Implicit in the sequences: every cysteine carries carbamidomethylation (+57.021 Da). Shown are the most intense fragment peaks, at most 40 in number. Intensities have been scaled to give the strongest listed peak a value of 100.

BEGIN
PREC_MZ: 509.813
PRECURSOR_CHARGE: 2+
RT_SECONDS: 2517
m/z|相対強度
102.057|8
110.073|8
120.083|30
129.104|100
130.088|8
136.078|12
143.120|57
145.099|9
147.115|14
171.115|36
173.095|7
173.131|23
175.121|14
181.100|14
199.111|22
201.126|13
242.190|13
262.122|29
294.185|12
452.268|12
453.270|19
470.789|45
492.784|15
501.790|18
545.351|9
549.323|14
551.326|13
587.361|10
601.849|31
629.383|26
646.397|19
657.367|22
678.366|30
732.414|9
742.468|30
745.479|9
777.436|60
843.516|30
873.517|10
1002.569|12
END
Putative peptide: IKVEAVFGR (0.99)
Calculated monoisotopic mass: 1017.5971 Da; From protein: RNA helicase (deaD, A0A1D2KMV1); Measured neutral mass: 1017.611 Da; Order not fixed by the main ion series: A5-G8
Fragment ions: 175.121 y1, 549.323 y5, 678.366 y6, 777.436 y7, 453.270 y8++, 242.190 b2, 102.057 Imm-E, 120.083 Imm-F

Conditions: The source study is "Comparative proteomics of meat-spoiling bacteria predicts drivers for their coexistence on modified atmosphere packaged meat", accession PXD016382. Digestion was done with trypsin. Instrument = Q Exactive HF-X; fragmentation = HCD.